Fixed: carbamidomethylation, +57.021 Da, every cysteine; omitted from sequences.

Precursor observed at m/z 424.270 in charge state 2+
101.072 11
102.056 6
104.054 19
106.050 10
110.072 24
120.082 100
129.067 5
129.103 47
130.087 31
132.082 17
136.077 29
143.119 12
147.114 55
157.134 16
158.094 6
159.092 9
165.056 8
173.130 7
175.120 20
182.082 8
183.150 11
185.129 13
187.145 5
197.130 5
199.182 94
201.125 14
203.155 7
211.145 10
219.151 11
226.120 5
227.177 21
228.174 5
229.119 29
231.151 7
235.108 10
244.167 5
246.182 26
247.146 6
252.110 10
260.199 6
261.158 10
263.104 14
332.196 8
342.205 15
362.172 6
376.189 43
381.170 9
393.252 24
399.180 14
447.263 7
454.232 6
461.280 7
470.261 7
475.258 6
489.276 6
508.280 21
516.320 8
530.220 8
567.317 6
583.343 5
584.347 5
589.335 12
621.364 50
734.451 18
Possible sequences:
* IIIDFVK	very high
Mods: none; Formula: C42H70N8O10; Theoretical neutral mass: 846.5215 Da; Backbone bonds with an ion: 6 of 6; Taxon: Candida albicans; Observed mass: 846.525 Da; Residues the ladder does not order: none
Annotation:
147.114 y1
246.182 y2
393.252 y3
508.280 y4
621.364 y5
734.451 y6
227.177 b2
129.103 y1-H2O
130.087 y1-NH3
228.174 y2-H2O
584.347 b5-H2O
199.182 a2
201.125 internal ID-CO
219.151 internal FV-CO
229.119 internal ID
235.108 internal DF-CO
247.146 internal FV
263.104 internal DF
342.205 internal IID
362.172 internal DFV
376.189 internal IDF
475.258 internal IDFV
489.276 internal IIDF
120.082 immonium F

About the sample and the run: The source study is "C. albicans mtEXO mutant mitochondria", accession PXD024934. Taxon: Candida albicans. Conditions of this sample: material: isolated mitochondria; extract: FASP trypsin digest. Protein cleavage by trypsin. The measurements used LTQ Orbitrap Elite as the mass spectrometer and HCD for fragmentation.